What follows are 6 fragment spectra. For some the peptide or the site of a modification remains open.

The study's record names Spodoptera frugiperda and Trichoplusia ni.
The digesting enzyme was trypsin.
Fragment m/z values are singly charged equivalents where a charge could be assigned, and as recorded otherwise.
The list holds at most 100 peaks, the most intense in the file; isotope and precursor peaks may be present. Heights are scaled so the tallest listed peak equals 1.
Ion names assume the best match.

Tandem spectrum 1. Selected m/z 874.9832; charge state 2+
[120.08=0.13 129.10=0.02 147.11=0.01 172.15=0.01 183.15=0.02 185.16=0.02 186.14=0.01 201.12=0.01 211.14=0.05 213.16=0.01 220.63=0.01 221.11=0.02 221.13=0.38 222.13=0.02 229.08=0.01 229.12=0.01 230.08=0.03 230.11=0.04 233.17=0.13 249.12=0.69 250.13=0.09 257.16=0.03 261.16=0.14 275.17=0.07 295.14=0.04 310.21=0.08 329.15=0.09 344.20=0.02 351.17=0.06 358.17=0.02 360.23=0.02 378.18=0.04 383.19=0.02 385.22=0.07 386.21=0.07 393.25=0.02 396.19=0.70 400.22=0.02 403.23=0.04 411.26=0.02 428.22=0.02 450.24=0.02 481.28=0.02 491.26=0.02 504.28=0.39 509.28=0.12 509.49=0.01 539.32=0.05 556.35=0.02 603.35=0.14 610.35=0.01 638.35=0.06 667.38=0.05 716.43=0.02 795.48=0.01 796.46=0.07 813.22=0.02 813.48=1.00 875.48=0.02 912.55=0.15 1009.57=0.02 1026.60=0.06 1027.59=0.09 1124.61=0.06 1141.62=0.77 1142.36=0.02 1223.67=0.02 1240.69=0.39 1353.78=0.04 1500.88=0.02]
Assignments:
- imm F, 120.08
- y1-18, 129.10
- y1, 147.11
- internal PL-28, 183.15
- internal LV-28, 185.16
- internal VT, 201.12
- internal PL, 211.14
- internal LV, 213.16
- a2, 221.13
- a2 13C, 222.13
- internal N[Deamidated]N, 230.08
- internal TQ, 230.11
- internal FL-28, 233.17
- b2, 249.12
- b2 13C, 250.13
- y2-18, 257.16
- internal FL, 261.16
- y2, 275.17
- internal FF, 295.14
- internal VPL, 310.21
- internal VN[Deamidated]N, 329.15
- internal TQQ, 358.17
- internal FLV, 360.23
- b3-18, 378.18
- y3-18, 385.22
- y3-17, 386.21
- b3, 396.19
- y3, 403.23
- internal PLVT, 411.26
- internal VN[Deamidated]NV, 428.22
- a4, 481.28
- b4-18, 491.26
- y4, 504.28
- b4, 509.28
- internal PLVTQ, 539.32
- y5, 603.35
- internal PLVTQQ, 667.38
- y6, 716.43
- y7-18, 795.48
- y7-17, 796.46
- y7, 813.48
- y8, 912.55
- y9-17, 1009.57
- y9, 1026.60
- y10, 1141.62
- y11-17, 1223.67
- y11, 1240.69
- y12, 1353.78
Suggested sequence: TFFLVN[Deamidated]NVPLVTQQK (low, 55%); else TFFLVNN[Deamidated]VPLVTQQK (low, 45%)
The doubt is over which residue is modified.

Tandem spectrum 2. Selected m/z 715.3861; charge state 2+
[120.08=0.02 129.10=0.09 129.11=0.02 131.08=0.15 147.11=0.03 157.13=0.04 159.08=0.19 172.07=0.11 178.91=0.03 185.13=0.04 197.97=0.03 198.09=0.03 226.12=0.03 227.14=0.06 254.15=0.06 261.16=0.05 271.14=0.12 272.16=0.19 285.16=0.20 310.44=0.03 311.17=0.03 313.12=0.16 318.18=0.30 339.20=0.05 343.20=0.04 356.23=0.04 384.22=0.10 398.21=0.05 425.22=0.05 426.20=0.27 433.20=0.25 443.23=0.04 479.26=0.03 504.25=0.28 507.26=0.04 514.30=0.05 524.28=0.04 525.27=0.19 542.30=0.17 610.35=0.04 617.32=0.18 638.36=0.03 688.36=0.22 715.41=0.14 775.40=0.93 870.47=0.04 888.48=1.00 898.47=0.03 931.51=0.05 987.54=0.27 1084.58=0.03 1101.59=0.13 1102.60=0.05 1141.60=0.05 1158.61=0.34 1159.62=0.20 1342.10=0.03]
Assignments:
- y1-18, 129.10
- a2, 131.08
- y1, 147.11
- internal AL-28, 157.13
- b2, 159.08
- internal GN, 172.07
- internal AL, 185.13
- b3-18, 254.15
- y2, 261.16
- internal GNV, 271.14
- b3, 272.16
- internal LGN, 285.16
- b4-18, 311.17
- y3, 318.18
- internal SALA, 343.20
- internal LGNV, 384.22
- b5-18, 425.22
- b5-17, 426.20
- y4, 433.20
- b5, 443.23
- y5, 504.25
- a6, 514.30
- b6-18, 524.28
- b6-17, 525.27
- b6, 542.30
- y6, 617.32
- b7-17, 638.36
- y7, 688.36
- y8, 775.40
- y9-18, 870.47
- y9, 888.48
- y10, 987.54
- y11-17, 1084.58
- y11, 1101.59
- y12-17, 1141.60
- y12, 1158.61
Suggested sequence: SALGNVISALADGNK (high, 99%)
Modified residues: none
Mass error: +0.3 ppm
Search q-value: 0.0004

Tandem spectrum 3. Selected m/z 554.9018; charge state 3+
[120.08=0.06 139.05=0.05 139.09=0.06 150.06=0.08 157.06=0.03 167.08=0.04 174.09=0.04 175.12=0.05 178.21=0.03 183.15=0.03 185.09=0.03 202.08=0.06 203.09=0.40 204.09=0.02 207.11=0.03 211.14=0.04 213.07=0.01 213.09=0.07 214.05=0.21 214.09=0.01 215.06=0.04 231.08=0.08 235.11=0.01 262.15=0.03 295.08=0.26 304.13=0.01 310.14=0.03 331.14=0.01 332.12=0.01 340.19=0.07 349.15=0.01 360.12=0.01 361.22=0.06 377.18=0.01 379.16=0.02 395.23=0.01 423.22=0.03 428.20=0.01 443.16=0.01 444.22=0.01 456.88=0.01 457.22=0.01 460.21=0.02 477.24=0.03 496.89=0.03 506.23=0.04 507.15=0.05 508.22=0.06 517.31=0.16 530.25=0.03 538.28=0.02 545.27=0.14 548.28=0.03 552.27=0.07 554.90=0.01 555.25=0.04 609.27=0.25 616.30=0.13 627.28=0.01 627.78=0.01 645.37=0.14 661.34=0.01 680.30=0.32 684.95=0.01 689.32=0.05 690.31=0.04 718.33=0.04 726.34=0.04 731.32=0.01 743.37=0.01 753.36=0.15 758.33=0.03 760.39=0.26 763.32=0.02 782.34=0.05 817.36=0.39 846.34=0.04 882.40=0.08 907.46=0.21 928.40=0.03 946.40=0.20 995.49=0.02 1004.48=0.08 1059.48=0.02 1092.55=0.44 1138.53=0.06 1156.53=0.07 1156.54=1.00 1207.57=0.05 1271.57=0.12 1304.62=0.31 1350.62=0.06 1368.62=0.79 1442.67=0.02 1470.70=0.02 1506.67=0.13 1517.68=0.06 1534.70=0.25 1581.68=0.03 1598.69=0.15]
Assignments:
- y1, 175.12
- internal PL-28, 183.15
- internal PD-28, 185.09
- internal PL, 211.14
- internal PD, 213.09
- internal PD 13C, 214.09
- b2, 295.08
- internal PDP, 310.14
- internal PLE, 340.19
- internal PDPL, 423.22
- y4-64, 444.22
- y12^3, 456.88
- internal PLEH, 477.24
- b4, 507.15
- y4, 508.22
- y9^2, 530.25
- y5-64, 545.27
- internal PLEHA, 548.28
- internal PDPLE, 552.27
- p^3, 554.90
- y5, 609.27
- y6-64, 616.30
- y11-18^2, 627.28
- y6, 680.30
- internal PDPLEH, 689.32
- y7-64, 753.36
- y7, 817.36
- b7, 846.34
- y8-18, 928.40
- y8, 946.40
- y9-64, 995.49
- y9, 1059.48
- y10-64, 1092.55
- y10-18, 1138.53
- y10, 1156.54
- y11-64, 1207.57
- y11, 1271.57
- y12-64, 1304.62
- y12-18, 1350.62
- y12, 1368.62
Suggested sequence: MM[Dioxidation]PDPLEHATGM[Oxidation]ER (low, 60%); else M[Dioxidation]MPDPLEHATGM[Oxidation]ER (very low, 30%)
The doubt is over which residue is modified.

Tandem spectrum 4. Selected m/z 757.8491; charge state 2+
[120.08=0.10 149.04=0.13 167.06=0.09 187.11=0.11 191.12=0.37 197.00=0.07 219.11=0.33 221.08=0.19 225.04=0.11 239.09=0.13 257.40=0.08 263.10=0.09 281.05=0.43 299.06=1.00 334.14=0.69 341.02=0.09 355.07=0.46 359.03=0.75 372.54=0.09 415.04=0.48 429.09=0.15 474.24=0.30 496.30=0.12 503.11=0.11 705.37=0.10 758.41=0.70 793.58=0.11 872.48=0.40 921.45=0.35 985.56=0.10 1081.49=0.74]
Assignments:
- imm F, 120.08
- a2, 191.12
- b2, 219.11
- b3, 334.14
- y7, 705.37
- y9, 921.45
- y10, 1081.49
Suggested sequence: AFDVC[Carbamidomethyl]TDSTAAVEK picked at isotope +1 (fairly high, 85%); else other (very low, 15%)
Modified residues: carbamidomethylation on C5
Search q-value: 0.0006

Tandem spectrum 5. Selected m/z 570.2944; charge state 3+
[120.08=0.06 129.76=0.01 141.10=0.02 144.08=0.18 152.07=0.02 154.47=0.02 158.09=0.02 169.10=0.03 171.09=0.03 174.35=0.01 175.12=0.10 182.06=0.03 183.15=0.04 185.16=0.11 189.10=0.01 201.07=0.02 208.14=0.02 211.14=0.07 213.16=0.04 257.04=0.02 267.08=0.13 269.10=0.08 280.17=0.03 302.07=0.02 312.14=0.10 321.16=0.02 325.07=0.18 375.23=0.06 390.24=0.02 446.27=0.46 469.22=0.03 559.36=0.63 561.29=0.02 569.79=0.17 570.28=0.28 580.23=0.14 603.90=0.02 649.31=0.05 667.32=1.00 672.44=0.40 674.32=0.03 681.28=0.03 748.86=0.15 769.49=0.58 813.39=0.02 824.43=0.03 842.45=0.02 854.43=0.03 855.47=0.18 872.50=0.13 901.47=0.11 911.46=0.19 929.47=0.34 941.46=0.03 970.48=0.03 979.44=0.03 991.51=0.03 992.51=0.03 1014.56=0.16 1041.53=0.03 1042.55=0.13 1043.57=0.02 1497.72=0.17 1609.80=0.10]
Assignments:
- y1-17, 158.09
- y1, 175.12
- a2, 185.16
- b2, 213.16
- y2-17, 321.16
- y3, 469.22
- y5-18, 649.31
- y5, 667.32
- y13^2, 748.86
- b8-18, 824.43
- b8, 842.45
- a9, 901.47
- b9-18, 911.46
- b9, 929.47
- a10, 1014.56
- b10, 1042.55
- y14, 1609.80
Suggested sequence: VLSRP[Oxidation]DASSLPTMYR (medium, 65%); else other (very low, 35%)

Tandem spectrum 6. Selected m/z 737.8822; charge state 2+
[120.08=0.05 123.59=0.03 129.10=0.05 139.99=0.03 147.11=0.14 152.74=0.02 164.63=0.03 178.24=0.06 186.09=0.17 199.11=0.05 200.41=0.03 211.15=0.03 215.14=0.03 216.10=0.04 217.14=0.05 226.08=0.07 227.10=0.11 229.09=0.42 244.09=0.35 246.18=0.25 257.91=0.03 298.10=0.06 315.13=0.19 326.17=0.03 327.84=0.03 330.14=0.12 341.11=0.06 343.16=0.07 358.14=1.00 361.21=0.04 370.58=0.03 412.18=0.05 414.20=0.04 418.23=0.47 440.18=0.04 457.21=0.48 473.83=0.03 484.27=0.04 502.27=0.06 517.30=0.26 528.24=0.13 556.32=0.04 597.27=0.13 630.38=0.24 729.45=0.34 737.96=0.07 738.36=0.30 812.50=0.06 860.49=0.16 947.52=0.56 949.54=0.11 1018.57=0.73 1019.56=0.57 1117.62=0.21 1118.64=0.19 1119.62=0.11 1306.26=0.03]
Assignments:
- y1-18, 129.10
- y1, 147.11
- internal NE-28, 216.10
- internal NE-18, 226.08
- b2, 229.09
- internal NE, 244.09
- y2, 246.18
- a3, 330.14
- b3-17, 341.11
- internal NEV, 343.16
- b3, 358.14
- y3, 361.21
- internal NEVA, 414.20
- y4, 418.23
- b4-17, 440.18
- b4, 457.21
- y5, 517.30
- b5, 528.24
- b6-18, 597.27
- y6, 630.38
- y7, 729.45
- y8, 860.49
- y9, 947.52
- y10, 1018.57
- y11, 1117.62
Suggested sequence: [Carbamyl]-ANEVASMVLVGDVK (fairly high, 90%)
Modified residues: carbamylation on the N-terminus
Mass error: +0.1 ppm
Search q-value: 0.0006